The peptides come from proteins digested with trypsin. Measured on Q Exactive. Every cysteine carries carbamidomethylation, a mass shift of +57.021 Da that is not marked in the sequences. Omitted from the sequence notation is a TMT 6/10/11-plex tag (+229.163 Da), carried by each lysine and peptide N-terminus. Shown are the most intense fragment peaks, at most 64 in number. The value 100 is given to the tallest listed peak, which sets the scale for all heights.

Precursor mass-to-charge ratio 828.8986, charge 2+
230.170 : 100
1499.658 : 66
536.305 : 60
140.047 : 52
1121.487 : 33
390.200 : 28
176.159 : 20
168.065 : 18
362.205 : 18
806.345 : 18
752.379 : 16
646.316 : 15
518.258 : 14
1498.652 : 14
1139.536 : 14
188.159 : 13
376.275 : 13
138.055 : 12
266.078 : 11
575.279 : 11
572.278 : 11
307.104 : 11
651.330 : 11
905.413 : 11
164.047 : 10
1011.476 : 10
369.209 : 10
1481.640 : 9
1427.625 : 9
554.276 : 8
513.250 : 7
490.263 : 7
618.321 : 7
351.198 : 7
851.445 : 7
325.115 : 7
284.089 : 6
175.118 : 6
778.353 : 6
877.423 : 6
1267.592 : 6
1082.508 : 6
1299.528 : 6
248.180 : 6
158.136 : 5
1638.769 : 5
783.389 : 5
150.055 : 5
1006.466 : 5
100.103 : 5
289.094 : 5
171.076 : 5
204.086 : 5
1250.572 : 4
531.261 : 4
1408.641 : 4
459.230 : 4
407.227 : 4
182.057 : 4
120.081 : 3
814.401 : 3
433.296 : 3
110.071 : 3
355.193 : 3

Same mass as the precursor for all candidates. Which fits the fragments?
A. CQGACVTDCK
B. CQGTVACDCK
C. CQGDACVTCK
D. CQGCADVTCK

(A)
Ion matches (b and y): 17 for A, 11 for B, 9 for C and 11 for D.

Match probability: 99%
Fragment annotation: 376.28 = y1; 536.31 = y2; 651.33 = y3; 752.38 = y4; 851.45 = y5; 1011.48 = y6; 1082.51 = y7; 1139.54 = y8; 1267.59 = y9; 390.20 = b1; 518.26 = b2; 575.28 = b3; 646.32 = b4; 806.35 = b5; 905.41 = b6; 1006.47 = b7; 1121.49 = b8; 1250.57 = y9-NH3; 362.21 = a1; 490.26 = a2; 618.32 = a4; 778.35 = a5; 877.42 = a6; 289.09 = internal GAC; 230.17 = cleaved tag